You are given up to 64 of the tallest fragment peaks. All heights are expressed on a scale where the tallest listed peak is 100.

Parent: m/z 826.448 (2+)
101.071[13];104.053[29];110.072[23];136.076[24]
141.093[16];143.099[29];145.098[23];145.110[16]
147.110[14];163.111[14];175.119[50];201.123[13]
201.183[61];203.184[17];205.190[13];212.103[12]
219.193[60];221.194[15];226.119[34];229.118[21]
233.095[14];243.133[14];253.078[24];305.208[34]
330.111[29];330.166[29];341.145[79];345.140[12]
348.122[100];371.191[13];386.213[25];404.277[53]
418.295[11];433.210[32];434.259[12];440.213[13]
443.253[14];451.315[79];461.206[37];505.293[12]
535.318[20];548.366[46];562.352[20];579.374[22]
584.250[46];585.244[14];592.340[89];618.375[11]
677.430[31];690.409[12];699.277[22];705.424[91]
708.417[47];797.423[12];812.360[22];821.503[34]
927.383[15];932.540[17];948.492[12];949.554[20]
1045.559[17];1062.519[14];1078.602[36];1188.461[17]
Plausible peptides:
#1 MTDLLEQIEQK(itraq8) [0.99]
Mods: an iTRAQ 8-plex tag on K11
Formula: C64[13C]7H122N17[15N]O24S
Calculated monoisotopic mass: 1650.8805 Da
Explained intensity: 33%
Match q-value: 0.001
Source protein: Receptor expression-enhancing protein (C7M84_004899, A0A3R7PTC9)
Protein positions: 22-32
Neutral mass: 1650.881 Da
Fragment ions: 101.071 (imm. Q), 104.053 (imm. M), 233.095 (b2), 330.111 (b3-H2O), 330.166 (int. TDL), 348.122 (b3), 371.191 (int. LEQ), 433.210 (a4), 443.253 (int. TDLL), 451.315 (y1), 461.206 (b4), 562.352 (y2-NH3), 579.374 (y2), 690.409 (y3-H2O), 708.417 (y3), 821.503 (y4), 932.540 (y5-NH3), 949.554 (y5), 1078.602 (y6)

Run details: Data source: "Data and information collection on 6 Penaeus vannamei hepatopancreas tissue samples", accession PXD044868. The sample was obtained from Penaeus vannamei. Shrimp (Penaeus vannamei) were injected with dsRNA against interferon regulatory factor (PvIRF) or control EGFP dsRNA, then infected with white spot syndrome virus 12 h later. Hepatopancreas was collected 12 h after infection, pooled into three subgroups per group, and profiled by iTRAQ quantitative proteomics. Recorded for this sample: material: hepatopancreas; treatment: white spot syndrome virus infection; time: 12 h post infection. The peptides come from proteins digested with trypsin. Data were collected on Q Exactive HF.